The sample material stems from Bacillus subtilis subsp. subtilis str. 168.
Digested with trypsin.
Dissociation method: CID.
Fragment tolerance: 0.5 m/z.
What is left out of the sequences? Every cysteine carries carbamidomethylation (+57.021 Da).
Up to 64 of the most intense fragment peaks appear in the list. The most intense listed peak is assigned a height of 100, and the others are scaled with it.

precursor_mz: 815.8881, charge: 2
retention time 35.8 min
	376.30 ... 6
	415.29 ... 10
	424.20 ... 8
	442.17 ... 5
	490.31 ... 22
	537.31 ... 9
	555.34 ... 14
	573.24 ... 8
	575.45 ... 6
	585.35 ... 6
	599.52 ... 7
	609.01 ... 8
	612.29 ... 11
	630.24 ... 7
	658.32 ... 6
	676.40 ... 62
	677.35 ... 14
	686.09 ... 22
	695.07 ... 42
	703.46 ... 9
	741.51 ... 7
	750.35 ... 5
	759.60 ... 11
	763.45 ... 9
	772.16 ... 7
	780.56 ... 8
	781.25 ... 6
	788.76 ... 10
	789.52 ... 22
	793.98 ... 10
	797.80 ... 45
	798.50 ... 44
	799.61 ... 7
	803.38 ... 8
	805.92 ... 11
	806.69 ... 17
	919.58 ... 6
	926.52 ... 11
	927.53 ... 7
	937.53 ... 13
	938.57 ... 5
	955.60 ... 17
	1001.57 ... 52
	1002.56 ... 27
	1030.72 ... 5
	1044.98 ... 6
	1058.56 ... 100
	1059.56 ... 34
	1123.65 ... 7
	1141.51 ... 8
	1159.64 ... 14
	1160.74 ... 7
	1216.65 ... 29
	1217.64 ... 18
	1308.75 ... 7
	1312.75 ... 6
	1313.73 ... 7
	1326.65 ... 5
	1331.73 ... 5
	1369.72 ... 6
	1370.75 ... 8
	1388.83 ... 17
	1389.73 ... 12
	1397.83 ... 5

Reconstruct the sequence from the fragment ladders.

Since the precursor at m/z 815.8881 has charge 2+, its neutral mass is 1629.762 Da.

Starting from water plus a proton (19.018), the y series reads from the C-terminus:
y? 376.30: +357.28 = residues not identified by this step
y? 490.31: +114.01 = N
y? 676.40: +186.09 = W
y? 789.52: +113.12 = L/I
y? 1001.57: +212.05 = a gap, perhaps D + P, or L/I + V
y? 1058.56: +56.99 = G
y? 1159.64: +101.08 = T
y? 1216.65: +57.01 = G
y? 1331.73: +115.08 = D
y? 1388.83: +57.10 = G
Going from the last y ion to the whole peptide (MH+): 241.94 = a gap, perhaps E + L/I, or K/Q + N

From the N-terminus, the b series, with one proton (1.007) as its origin:
b? 415.29: +414.28 = residues not identified by this step
b? 573.24: +157.95 = a gap, perhaps A + S, or G + T
b? 630.24: +57.00 = G
b? 955.60: +325.36 = residues not identified by this step
b? 1141.51: +185.91 = W
b? 1326.65: +185.14 = a gap, perhaps A + N, or G + K/Q
b? 1397.83: +71.18 = A
Delta mass, final b ion to full peptide (MH+ minus water): 214.93 = a gap, perhaps K/Q + S, or N + T

Given the precursor mass, the b ion at 1326.65 and the y ion at 376.30 break bonds that are 71.17 apart: A

From these steps alone: (241.94 Da)GDGTG(212.05 Da)LWNAA(214.93 Da). Leu and Ile weigh the same, so both are written L.

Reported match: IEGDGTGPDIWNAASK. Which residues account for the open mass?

Gap 241.94 -> IE (242.127)
Gap 212.05 -> PD (212.080)
Gap 214.93 -> SK (215.127)
Its calculated mass is 1629.763 Da, and the precursor gives 1629.762.

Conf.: 0.99
Ion assignments: 376.30: y4, 490.31: y5, 676.40: y6, 789.52: y7, 1001.57: y9, 1058.56: y10, 1159.64: y11, 1216.65: y12, 609.01: y12 2+, 1331.73: y13, 1388.83: y14, 695.07: y14 2+, 759.60: y15 2+, 415.29: b4, 573.24: b6, 630.24: b7, 955.60: b10, 1141.51: b11, 1326.65: b13, 1397.83: b14, 658.32: y6-H2O, 1313.73: y13-H2O, 1370.75: y14-H2O, 686.09: y14-H2O 2+, 750.35: y15-H2O 2+, 555.34: b6-H2O, 612.29: b7-H2O, 937.53: b10-H2O, 1123.65: b11-H2O, 1308.75: b13-H2O, 1369.72: a14, 677.35: y6 13C, 938.57: b10-H2O 13C, 1002.56: y9 13C, 1059.56: y10 13C, 1160.74: y11 13C, 1217.64: y12 13C, 1389.73: y14 13C